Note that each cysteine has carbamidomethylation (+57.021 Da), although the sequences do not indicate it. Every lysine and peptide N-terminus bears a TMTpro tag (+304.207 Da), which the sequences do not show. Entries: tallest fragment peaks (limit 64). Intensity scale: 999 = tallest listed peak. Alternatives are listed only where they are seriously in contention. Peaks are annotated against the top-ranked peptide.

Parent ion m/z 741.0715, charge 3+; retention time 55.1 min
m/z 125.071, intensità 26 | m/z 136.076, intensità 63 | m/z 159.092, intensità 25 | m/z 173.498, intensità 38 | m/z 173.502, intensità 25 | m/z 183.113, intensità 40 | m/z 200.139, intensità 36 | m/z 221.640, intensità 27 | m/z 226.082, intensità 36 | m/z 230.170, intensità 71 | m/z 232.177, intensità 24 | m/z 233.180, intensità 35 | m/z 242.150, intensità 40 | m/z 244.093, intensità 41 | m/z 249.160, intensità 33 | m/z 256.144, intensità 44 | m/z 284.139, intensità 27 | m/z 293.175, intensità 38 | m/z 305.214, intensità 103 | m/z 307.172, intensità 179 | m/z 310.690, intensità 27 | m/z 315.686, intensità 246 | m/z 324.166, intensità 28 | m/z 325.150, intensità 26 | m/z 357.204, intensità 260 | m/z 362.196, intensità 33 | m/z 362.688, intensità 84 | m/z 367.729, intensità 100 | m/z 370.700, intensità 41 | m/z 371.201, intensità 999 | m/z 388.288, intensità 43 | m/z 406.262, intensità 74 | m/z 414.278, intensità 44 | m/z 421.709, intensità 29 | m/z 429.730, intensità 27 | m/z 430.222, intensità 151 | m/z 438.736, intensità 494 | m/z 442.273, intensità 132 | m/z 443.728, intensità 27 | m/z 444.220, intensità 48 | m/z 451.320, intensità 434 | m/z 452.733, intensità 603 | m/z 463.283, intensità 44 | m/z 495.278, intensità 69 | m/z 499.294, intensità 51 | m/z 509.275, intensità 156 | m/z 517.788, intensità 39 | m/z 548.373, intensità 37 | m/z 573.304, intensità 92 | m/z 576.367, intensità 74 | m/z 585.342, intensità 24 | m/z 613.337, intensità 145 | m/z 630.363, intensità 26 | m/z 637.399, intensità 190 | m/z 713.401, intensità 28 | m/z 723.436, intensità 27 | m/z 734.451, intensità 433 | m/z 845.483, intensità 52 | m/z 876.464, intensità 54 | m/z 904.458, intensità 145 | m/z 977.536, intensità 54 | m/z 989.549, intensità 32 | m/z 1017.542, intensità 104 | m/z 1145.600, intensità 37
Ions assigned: 451.32 = y1 +K, 637.40 = y2 +W, 734.45 = y3 +P, 367.73 = y3(2+), 977.54 = y5 +NE, 442.27 = b1 +H, 221.64 = b1(2+), 499.29 = b2 +G, 613.34 = b3 +N, 307.17 = b3(2+), 371.20 = b4(2+) +Q, 904.46 = b5 +Y, 452.73 = b5(2+), 1017.54 = b6 +I, 509.28 = b6(2+), 1145.60 = b7 +Q, 573.30 = b7(2+), 310.69 = y2-NH3(2+), 845.48 = y4-H2O, 362.20 = b4-H2O(2+), 362.69 = b4-NH3(2+), 443.73 = b5-H2O(2+), 444.22 = b5-NH3(2+), 414.28 = a1, 585.34 = a3, 876.46 = a5, 989.55 = a6, 226.08 = int. NE-H2O, 242.15 = int. IQ, 244.09 = int. NE, 256.14 = int. PW-CO, 284.14 = int. PW, 136.08 = Y immonium, 159.09 = W immonium, 305.21 = whole tag
Rank 1: HGNQYIQVNEPWK
ID confidence: very high, 99%
Precursor mass error: -0.5 ppm
Intensity explained: 69%
Bond coverage: 11 of 12
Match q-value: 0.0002
Species: Rattus norvegicus
Measured neutral mass: 2220.193 Da
Residues whose order the peaks leave open: N9-E10

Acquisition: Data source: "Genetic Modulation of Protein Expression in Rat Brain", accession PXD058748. Sample organism: Rattus norvegicus. Recorded for this sample: material: whole brain. Protein digestion was performed with trypsin. Precursors were fragmented using HCD; instrument: Orbitrap Fusion.